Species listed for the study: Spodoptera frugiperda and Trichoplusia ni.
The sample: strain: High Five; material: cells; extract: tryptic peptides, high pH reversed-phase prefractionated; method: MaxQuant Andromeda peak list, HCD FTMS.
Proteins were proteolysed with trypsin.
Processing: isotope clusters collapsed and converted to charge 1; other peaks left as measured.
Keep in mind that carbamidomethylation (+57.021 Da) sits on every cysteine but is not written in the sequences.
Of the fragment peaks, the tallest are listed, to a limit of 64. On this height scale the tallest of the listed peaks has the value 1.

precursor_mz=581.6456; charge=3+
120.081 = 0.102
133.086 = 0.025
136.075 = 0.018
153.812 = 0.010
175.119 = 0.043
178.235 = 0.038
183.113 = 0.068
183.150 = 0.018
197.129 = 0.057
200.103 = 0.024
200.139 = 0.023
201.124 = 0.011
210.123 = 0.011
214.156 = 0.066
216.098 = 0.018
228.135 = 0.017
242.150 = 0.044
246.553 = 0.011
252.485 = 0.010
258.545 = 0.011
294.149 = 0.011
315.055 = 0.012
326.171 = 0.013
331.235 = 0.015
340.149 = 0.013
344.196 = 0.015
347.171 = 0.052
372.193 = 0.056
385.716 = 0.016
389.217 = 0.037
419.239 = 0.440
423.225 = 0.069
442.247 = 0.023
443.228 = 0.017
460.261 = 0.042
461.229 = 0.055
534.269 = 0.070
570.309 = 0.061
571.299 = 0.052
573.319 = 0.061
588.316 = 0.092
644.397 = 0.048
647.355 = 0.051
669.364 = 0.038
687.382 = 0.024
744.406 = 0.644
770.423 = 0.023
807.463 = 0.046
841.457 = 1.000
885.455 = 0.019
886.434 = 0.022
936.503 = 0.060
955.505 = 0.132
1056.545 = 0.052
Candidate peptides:
  QLFAQVTNPPIDPFR (confidence 0.99)
Error: -0.1 ppm | Share of listed intensity explained: 84% | Bond coverage: 12 of 14 | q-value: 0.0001 | Observed mass: 1741.915 Da | Stretches of unproven order: Q1-L2, P13-F14
Peaks accounted for: {"y_7+": 841.457, "y_6+": 744.406, "y_3+": 419.239, "y_8+": 955.505, "imm(F)": 120.081, "b_5+": 588.316, "y_4+": 534.269, "internal-PPID": 423.225, "internal-VT-H2O": 183.113, "a_2+": 214.156, "b_5-H2O+": 570.309, "b_3-NH3+": 372.193, "internal-FAQ": 347.171, "y_9+": 1056.545, "y_5+": 647.355, "b_2+": 242.150, "y_1+": 175.119, "b_4+": 460.261, "b_6-H2O+": 669.364, "b_3+": 389.217, "b_6+": 687.382, "internal-AQ": 200.103, "b_4-H2O+": 442.247, "b_7-H2O+": 770.423, "internal-QV-CO": 200.139, "b_8-NH3+": 885.455, "internal-TN": 216.098, "internal-QV": 228.135, "b_4-NH3+": 443.228, "internal-PID": 326.171, "y_3++": 210.123, "internal-VT": 201.124}